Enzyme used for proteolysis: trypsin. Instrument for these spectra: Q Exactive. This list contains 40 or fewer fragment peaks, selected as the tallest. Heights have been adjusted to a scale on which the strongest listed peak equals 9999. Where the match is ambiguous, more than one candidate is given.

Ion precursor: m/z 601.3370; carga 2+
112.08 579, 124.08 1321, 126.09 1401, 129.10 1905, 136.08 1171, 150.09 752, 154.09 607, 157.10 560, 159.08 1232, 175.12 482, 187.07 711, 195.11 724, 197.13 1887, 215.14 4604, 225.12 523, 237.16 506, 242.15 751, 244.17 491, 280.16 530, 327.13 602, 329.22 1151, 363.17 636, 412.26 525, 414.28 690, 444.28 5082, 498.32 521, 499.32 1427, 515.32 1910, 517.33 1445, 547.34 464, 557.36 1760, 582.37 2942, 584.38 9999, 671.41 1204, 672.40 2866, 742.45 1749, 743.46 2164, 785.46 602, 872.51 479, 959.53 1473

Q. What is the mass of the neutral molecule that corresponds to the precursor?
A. Result 1200.659 Da; calc: (m/z − 1.00728) × 2.

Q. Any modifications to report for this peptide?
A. Nope.

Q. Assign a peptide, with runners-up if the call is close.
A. ELSSIDLPSLK (99%)

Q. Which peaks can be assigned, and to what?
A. 129.10 = y1-H2O | 215.14 = a2 | 225.12 = b2-H2O | 329.22 = y3-H2O | 444.28 = y4 | 557.36 = y5 | 672.40 = y6 | 785.46 = y7 | 872.51 = y8 | 959.53 = y9

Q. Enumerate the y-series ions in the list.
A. y4, y5, y6, y7, y8 and y9.

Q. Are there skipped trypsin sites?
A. The peptide contains none.

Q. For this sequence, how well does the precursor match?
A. Using the theoretical m/z of 601.3374, one obtains an error of -0.6 ppm.